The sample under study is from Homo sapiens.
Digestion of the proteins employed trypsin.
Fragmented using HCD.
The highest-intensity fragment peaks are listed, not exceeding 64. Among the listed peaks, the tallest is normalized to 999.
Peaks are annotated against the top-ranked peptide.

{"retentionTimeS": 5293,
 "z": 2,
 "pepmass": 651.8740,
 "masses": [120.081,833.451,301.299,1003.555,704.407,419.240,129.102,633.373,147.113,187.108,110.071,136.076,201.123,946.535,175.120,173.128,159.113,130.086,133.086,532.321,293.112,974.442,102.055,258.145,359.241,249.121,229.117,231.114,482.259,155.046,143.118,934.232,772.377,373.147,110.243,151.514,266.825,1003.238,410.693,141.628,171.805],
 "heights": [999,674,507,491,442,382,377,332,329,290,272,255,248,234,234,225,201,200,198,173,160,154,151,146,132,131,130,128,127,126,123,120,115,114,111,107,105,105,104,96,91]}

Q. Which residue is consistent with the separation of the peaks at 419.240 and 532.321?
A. Observed difference: 113.081. Matching residue: leucine or isoleucine (L/I). Residue mass: 113.084.

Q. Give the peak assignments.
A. 175.120 = y1, 419.240 = y3, 532.321 = y4, 633.373 = y5, 704.407 = y6, 833.451 = y7, 946.535 = y8, 1003.555 = y9, 187.108 = b2, 159.113 = a2, 173.128 = int SL-CO, 201.123 = int SL, 258.145 = int SLG, 102.055 = imm E, 120.081 = imm F

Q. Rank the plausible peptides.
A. VSLGLEATLPFR, confident

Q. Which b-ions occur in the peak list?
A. b2.